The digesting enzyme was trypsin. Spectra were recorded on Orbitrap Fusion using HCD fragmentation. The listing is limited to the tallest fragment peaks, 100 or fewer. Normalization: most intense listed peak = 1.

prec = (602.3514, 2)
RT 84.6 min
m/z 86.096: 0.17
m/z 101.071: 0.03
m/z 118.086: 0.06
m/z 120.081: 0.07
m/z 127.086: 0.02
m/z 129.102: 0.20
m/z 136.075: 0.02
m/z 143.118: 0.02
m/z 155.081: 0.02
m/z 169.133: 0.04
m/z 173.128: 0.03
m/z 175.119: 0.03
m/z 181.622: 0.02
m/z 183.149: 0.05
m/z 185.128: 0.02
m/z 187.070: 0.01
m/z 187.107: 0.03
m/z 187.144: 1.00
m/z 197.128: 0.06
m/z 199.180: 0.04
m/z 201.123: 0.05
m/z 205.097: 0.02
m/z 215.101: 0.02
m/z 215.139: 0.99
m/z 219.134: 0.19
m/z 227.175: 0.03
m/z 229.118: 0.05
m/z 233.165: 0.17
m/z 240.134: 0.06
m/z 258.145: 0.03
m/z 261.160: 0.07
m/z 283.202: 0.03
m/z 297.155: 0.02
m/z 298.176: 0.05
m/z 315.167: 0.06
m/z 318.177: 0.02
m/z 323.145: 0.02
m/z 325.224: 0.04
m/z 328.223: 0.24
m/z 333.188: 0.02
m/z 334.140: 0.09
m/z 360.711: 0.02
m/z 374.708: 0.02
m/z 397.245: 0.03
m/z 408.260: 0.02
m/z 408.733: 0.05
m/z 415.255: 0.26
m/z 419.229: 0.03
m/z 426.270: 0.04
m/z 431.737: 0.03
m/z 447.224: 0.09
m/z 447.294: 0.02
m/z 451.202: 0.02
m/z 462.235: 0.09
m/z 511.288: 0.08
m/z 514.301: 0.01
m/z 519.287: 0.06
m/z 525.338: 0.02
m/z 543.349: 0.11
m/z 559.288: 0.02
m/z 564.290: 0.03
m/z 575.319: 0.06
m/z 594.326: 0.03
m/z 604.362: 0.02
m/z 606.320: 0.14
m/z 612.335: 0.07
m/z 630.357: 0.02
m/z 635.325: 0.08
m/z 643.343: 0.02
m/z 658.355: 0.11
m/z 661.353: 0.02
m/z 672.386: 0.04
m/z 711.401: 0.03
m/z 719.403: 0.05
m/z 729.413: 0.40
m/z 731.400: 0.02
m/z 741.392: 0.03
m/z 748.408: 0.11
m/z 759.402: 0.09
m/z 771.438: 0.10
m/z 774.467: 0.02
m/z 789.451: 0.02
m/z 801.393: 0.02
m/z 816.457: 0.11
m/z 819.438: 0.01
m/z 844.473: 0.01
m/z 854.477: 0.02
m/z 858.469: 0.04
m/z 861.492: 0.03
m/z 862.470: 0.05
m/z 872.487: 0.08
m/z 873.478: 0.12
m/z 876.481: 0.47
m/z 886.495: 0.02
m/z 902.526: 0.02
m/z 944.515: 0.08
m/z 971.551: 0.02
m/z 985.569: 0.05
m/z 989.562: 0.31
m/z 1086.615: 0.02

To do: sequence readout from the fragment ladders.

Converting the precursor at m/z 602.3514 (2+) to neutral mass gives 1202.688 Da.

y series (read from the C-terminus; start 19.018, water plus a proton):
y1 118.086: +99.068 = V
y2 219.134: +101.048 = T
y4 415.255: +196.121 = maybe P + V; order not shown
y5 543.349: +128.094 = K
y6 672.386: +129.037 = E
y7 729.413: +57.027 = G
y8 876.481: +147.068 = F
y9 989.562: +113.081 = L/I
From the end of the y ladder to the whole peptide (MH+): 214.13 = maybe L/I + T; order not shown

b-ion ladder, read starting at the N-terminus, from a single proton (1.007):
b2 215.139: +214.132 = maybe L/I + T; order not shown
b3 328.223: +113.084 = L/I
b(n) 661.353: +333.130 = maybe F + W, or M(+15.99) + W; order not shown
b(n) 789.451: +128.098 = K
b(n) 886.495: +97.044 = P
b(n) 985.569: +99.074 = V
b(n) 1086.615: +101.046 = T
Step from the last b ion to MH+ less water: 99.07 = V

Partial sequence: [214.132 Da]LFGEKPVTV. Each L may be isoleucine.

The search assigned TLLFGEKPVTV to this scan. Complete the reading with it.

214.132 = TL (calculated 214.132)
The whole peptide comes to 1202.691 Da, against 1202.688 measured.

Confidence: 99%
Peaks accounted for: 118.09 -> y1 +V | 219.13 -> y2 +T | 415.26 -> y4 +PV | 543.35 -> y5 +K | 672.39 -> y6 +E | 729.41 -> y7 +G | 876.48 -> y8 +F | 989.56 -> y9 +L | 215.14 -> b2 +TL | 328.22 -> b3 +L | 661.35 -> b6 +FGE | 789.45 -> b7 +K | 886.50 -> b8 +P | 985.57 -> b9 +V | 1086.62 -> b10 +T | 201.12 -> y2-H2O | 397.25 -> y4-H2O | 525.34 -> y5-H2O | 711.40 -> y7-H2O | 858.47 -> y8-H2O | 971.55 -> y9-H2O | 197.13 -> b2-H2O | 514.30 -> b5-H2O | 643.34 -> b6-H2O | 771.44 -> b7-H2O | 187.14 -> a2 | 187.07 -> internal GE | 199.18 -> internal LL-CO | 205.10 -> internal FG | 227.18 -> internal LL | 233.17 -> internal LF-CO | 240.13 -> internal EK-H2O | 258.15 -> internal EK | 261.16 -> internal LF | 297.16 -> internal GEK-H2O | 298.18 -> internal PVT | 315.17 -> internal GEK | 325.22 -> internal KPV | 334.14 -> internal FGE | 426.27 -> internal KPVT | 447.22 -> internal LFGE | 462.24 -> internal FGEK | 86.10 -> L/I immonium | 120.08 -> F immonium